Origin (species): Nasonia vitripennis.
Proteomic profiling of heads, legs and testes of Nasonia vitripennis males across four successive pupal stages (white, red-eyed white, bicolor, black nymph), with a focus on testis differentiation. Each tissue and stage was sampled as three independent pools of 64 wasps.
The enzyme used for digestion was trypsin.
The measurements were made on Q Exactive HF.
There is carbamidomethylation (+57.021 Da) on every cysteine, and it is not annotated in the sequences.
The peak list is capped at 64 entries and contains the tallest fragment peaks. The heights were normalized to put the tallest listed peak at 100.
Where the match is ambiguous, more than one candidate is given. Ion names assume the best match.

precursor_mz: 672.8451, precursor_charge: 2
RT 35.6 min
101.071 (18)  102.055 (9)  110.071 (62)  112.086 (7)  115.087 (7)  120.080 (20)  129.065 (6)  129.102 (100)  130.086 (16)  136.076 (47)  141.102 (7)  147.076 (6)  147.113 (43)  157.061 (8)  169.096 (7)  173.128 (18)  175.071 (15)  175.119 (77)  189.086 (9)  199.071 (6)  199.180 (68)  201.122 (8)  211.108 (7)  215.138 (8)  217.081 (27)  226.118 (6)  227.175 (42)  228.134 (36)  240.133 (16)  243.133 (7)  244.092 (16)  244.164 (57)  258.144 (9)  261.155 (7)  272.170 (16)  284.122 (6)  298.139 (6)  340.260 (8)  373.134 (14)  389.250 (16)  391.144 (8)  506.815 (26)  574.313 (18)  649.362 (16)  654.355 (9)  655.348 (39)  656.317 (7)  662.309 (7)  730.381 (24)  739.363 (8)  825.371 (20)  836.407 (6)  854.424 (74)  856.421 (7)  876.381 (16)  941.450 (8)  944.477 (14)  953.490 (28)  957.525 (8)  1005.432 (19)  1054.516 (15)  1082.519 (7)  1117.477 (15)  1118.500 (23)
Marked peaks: Imm-Q = 101.07; Imm-E = 102.06; y(1)-H2O = 129.10; y(1)-NH3 = 130.09; y(1) = 147.11; a(2) = 199.18; b(2) = 227.18; y(2) = 244.16; b(3) = 340.26; y(7) = 876.38; y(8) = 1005.43; y(9)-CH4SO = 1054.52; y(9) = 1118.50
Best match: LILEQM(+15.99)QNDPK (99%)
Mods: oxidation on M6
Calculated monoisotopic mass: 1343.6755 Da
Mass error: +0.1 ppm
Bond coverage: 5 of 10
Source protein: Stress-induced-phosphoprotein 1 (100119701, A0A7M7G5E0)
Location: 512-522
Species: Nasonia vitripennis
Order not shown by the fragments: Q5-D9